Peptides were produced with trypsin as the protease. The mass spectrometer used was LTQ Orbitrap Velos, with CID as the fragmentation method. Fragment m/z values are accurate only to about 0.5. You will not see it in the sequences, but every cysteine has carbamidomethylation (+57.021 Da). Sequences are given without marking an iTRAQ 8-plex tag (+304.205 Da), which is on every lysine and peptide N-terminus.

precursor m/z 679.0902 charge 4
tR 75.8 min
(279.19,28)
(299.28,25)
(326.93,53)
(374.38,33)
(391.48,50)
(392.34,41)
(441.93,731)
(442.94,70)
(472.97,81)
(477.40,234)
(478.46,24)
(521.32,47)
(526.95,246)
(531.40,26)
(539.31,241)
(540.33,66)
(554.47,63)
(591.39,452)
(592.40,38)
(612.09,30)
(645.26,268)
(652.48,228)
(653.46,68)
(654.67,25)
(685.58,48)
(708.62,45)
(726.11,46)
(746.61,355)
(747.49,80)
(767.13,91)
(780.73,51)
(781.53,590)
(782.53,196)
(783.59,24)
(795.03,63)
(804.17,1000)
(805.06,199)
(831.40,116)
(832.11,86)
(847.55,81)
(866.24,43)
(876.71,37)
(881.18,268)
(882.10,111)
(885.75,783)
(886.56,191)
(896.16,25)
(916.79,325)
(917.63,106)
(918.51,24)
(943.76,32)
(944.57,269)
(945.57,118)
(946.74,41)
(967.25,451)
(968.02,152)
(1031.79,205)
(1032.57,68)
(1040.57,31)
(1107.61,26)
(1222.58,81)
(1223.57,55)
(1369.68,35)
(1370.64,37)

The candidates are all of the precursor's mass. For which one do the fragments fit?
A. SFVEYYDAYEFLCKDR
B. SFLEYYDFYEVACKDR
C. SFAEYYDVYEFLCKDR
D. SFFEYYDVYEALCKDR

B

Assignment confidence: confident, 99%
Ion assignments:
- b1, 392.34
- y4 2+, 441.93
- b5 2+, 472.97
- y5 2+, 477.40
- b2-H2O, 521.32
- y6 2+, 526.95
- b2, 539.31
- b2 isotope, 540.33
- y7 2+, 591.39
- y12 3+, 645.26
- b3, 652.48
- b3 isotope, 653.46
- b8 2+, 685.58
- y9 2+, 746.61
- b9 2+, 767.13
- b4, 781.53
- b4 isotope, 782.53
- y10-H2O 2+, 795.03
- y10 2+, 804.17
- b10 2+, 831.40
- b11 2+, 881.18
- y11 2+, 885.75
- b12 2+, 916.79
- b5, 944.57
- b5 isotope, 945.57
- y12 2+, 967.25
- y13 2+, 1031.79
- b6, 1107.61
- b7, 1222.58
- b7 isotope, 1223.57
- b8, 1369.68
- b8 isotope, 1370.64